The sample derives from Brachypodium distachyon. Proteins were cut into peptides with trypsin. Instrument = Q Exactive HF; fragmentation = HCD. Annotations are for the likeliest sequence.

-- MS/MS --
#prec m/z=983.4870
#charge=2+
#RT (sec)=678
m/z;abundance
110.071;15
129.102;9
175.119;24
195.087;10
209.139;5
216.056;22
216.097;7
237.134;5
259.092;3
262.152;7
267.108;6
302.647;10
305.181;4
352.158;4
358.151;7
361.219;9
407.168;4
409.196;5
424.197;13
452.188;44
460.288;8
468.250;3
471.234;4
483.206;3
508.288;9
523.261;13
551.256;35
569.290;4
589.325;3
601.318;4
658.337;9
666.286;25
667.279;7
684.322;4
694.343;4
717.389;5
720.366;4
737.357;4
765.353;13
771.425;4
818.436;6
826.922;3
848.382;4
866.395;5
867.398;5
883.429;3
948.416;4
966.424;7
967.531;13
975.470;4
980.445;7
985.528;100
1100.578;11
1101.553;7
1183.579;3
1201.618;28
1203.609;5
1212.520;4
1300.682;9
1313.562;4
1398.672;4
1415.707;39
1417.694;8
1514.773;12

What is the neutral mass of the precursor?
1964.959 Da; that is (m/z − 1.00728) times 2.

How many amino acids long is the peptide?
Residues: 18.

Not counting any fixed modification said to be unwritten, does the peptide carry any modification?
None to report.

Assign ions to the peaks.
110.071 immonium H | 175.119 y1 | 209.139 internal-HV-CO | 216.097 internal-TN | 237.134 internal-HV | 262.152 y2 | 267.108 internal-EH | 361.219 y3 | 424.197 a4 | 452.188 b4 | 460.288 y4 | 523.261 a5 | 551.256 b5 | 589.325 y5 | 601.318 y11++ | 666.286 b6 | 717.389 y6 | 737.357 a7 | 765.353 b7 | 818.436 y7 | 848.382 b8-H2O | 866.395 b8 | 867.398 b8 iso1 | 980.445 b9 | 1100.578 y10 | 1201.618 y11 | 1300.682 y12 | 1398.672 y13-NH3 | 1415.707 y13 | 1514.773 y14

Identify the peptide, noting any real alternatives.
#1 ANEHVDVTNPATQEVVSR (prob. 0.99)

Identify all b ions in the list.
b4, b5, b6, b7, b8 and b9.

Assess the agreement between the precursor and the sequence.
Using the theoretical m/z of 983.4849, one obtains an error of +2.2 ppm.

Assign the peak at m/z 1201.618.
m/z 1201.618: y11, the last 11 residues (TNPATQEVVSR), charge 1+.